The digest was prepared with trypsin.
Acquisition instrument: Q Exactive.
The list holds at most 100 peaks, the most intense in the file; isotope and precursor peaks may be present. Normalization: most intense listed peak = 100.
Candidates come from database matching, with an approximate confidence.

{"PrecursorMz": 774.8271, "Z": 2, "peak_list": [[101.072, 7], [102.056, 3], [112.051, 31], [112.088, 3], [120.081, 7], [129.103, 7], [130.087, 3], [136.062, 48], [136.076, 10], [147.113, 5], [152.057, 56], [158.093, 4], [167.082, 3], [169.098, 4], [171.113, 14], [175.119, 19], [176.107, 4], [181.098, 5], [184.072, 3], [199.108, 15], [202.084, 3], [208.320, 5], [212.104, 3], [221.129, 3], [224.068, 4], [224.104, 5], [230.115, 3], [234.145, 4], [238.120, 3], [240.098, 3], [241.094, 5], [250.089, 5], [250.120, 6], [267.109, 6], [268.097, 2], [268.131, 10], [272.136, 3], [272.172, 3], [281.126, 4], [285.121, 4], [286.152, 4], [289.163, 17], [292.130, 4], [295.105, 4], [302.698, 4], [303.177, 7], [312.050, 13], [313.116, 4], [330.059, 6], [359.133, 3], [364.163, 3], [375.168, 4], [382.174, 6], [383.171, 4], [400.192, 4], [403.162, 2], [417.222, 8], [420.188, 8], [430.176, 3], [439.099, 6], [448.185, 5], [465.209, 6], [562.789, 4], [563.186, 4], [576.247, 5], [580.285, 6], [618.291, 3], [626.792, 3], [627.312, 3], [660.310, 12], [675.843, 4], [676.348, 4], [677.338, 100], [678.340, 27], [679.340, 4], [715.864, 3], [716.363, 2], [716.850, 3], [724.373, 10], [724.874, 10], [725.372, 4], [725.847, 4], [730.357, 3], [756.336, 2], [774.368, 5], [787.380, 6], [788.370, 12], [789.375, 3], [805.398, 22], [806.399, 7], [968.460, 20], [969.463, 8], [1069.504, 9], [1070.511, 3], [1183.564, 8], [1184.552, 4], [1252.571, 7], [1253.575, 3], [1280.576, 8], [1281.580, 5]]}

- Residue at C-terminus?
  Arginine (R)

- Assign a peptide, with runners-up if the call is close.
  TPS[Phospho]NTYQPYNQR, very strong, 98%

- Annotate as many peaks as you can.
  immonium Q 101.072 | immonium R-NH3 112.088 | immonium Y 136.076 | y(1)-NH3 158.093 | a(2) 171.113 | y(1) 175.119 | b(2)-H2O 181.098 | b(2) 199.108 | b(3)-H3PO4 268.131 | y(2)-NH3 286.152 | int. YQ 292.130 | y(2) 303.177 | int. PYN 375.168 | b(4)-H3PO4 382.174 | y(3)-NH3 400.192 | y(3) 417.222 | b(5)-H2O 563.186 | y(4) 580.285 | y(10)-H3PO4++ 626.792 | y(5)-NH3 660.310 | y(5) 677.338 | y(5) isotope 678.340 | y(5) 2nd isotope 679.340 | precursor-H3PO4++ 725.847 | y(6)-NH3 788.370 | y(6)-NH3 isotope 789.375 | y(6) 805.398 | y(6) isotope 806.399 | y(7) 968.460 | y(7) isotope 969.463 | y(8) 1069.504 | y(8) isotope 1070.511 | y(9) 1183.564 | y(10)-H3PO4 1252.571 | y(10)-H3PO4 isotope 1253.575

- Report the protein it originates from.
  MAP kinase kinase kinase (os-4, Q1K904), residues 121 to 132.

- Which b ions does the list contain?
  b2.

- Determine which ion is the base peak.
  The peak at m/z 677.338 is the ion y(5), which here means the last 5 residues (PYNQR), charge 1+.

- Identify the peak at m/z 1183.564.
  The peak at m/z 1183.564 belongs to y(9), i.e. the last 9 residues (NTYQPYNQR), charge 1+.